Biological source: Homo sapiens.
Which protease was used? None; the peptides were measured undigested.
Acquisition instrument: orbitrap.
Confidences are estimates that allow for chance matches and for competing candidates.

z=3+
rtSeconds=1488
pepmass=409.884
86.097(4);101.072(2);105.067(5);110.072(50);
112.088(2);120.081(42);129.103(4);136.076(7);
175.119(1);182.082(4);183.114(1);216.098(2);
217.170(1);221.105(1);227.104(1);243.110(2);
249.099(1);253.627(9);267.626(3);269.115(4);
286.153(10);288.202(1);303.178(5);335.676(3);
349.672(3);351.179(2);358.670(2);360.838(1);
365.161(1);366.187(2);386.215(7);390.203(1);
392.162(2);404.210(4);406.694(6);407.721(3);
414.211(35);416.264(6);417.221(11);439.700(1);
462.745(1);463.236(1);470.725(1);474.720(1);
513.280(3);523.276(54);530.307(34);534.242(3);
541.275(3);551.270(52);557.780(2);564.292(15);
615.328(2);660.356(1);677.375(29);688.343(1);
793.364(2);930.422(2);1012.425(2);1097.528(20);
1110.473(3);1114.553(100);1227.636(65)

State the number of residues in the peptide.
9 residues long.

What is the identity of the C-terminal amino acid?
L/I, that is, leucine or isoleucine.

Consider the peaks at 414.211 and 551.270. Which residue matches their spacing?
The residue mass of histidine (H) is 137.059, which matches the gap of 137.059.

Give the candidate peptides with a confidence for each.
REQHFNQRI, 0.99

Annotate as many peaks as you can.
86.097 L/I immonium, 101.072 Q immonium, 110.072 H immonium, 112.088 R-NH3 immonium, 120.081 F immonium, 243.110 int(NQ), 267.626 b4-NH3 2+, 286.153 b2, 288.202 y2, 349.672 b5 2+, 386.215 a3, 404.210 prec-NH3 3+, 406.694 b6 2+, 407.721 y6 2+, 414.211 b3, 416.264 y3, 463.236 y7-NH3 2+, 470.725 b7 2+, 513.280 y4-NH3, 523.276 a4, 530.307 y4, 534.242 b4-NH3, 551.270 b4, 660.356 y5-NH3, 677.375 y5, 1227.636 prec

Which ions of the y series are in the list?
y2, y3, y4, y5 and y6.

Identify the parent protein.
Cap-specific mRNA (nucleoside-2'-O-)-methyltransferase 1 (CMTR1, Q8N1G2), residues 672 to 680.

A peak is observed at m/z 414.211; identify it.
Ion: b3. m/z: 414.211. Corresponds to the first 3 residues (REQ), charge 1+.

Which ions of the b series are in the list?
b2, b3, b4, b5, b6 and b7.